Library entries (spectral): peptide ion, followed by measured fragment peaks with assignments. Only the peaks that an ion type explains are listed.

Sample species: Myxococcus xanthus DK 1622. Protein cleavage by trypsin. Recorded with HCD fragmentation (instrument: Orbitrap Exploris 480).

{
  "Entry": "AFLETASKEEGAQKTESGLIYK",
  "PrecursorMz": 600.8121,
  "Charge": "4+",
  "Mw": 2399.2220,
  "x": [261.16,287.17,292.17,310.18,332.20,344.18,423.26,461.24,519.80,589.98,613.66,647.34,647.86,690.35,712.38,728.05,767.89,776.90,777.07,809.44,840.94,884.46,910.49,919.98,961.99,970.50,1026.03,1035.03,1038.59],
  "ab": [6,3,3,25,9,6,5,3,7,9,11,51,11,59,7,100,3,11,11,10,6,13,27,10,4,22,3,6,7],
  "annotation": ["int(FL)","int(ASK)","y2-H2O+","y2+","b3+","int(LET)","y3+","b4+","y9++","y16+++","y17+++","y18+++","y12++","y19+++","y13++","y20+++","y14-H2O++","y14++","y21+++","y7+","y15++","y16++","y8+","y17++","y18-NH3++","y18++","y19-H2O++","y19++","y9+"]
}
Estimated confidence: very strong

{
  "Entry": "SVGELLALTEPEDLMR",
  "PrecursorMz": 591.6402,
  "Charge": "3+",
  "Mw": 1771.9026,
  "x": [298.21,300.15,306.16,342.13,355.16,373.18,380.69,419.24,468.25,486.25,534.27,581.33,599.34,635.33,652.37,663.31,670.38,760.37,783.46,871.41,889.41,990.45,1085.54,1103.55,1156.58,1174.59],
  "ab": [3,9,4,3,3,3,41,9,6,3,12,7,3,2,9,10,10,100,3,2,15,22,3,7,6,7],
  "annotation": ["int(LLA)","int(GEL)","y2+","int(PED)","b4-H2O+","b4+","y6++","y3+","b5-H2O+","b5+","y4+","b6-H2O+","b6+","y11-H2O++","b7-H2O+","y5+","b7+","y6+","b8+","y7-H2O+","y7+","y8+","y9-H2O+","y9+","y10-H2O+","y10+"]
}
Estimated confidence: very strong